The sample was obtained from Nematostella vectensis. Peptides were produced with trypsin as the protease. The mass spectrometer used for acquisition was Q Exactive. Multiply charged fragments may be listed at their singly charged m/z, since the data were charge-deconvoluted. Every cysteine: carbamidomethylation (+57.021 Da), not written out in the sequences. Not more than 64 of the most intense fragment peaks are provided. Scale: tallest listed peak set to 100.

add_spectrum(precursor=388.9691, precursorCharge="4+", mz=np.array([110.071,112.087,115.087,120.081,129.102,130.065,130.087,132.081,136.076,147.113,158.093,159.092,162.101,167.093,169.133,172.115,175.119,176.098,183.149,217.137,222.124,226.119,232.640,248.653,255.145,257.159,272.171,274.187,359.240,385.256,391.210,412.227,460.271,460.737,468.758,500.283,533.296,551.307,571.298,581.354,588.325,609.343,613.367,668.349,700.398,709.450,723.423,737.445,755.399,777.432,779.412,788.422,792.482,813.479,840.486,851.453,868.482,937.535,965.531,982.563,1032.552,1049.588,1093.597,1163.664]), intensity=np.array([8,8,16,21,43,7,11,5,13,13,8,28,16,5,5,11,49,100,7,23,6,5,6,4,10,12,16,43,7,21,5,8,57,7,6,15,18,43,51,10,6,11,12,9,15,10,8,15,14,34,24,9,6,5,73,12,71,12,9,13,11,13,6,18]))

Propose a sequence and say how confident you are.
{"MKQNRPIPQWVR": "confident, 98%"}

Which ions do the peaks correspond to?
immonium R-NH3 (112.087) | y1-NH3 (158.093) | immonium W (159.092) | y1 (175.119) | y3-NH3^2 (222.124) | y2-NH3 (257.159) | y2 (274.187) | y3 (460.271) | y4-NH3 (571.298) | y4 (588.325) | y5-NH3 (668.349) | b6 (755.399) | a7 (840.486) | b7-NH3 (851.453) | b7 (868.482) | a8 (937.535) | b8 (965.531) | b9 (1093.597)

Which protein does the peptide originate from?
Large ribosomal subunit protein eL39 (NEMVEDRAFT_v1g245805, A7SK41), residues 17 to 28.

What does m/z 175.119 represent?
You are looking at y1 at m/z 175.119, which corresponds to the last residue (R), charge 1+.

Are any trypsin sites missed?
1 altogether: after K2.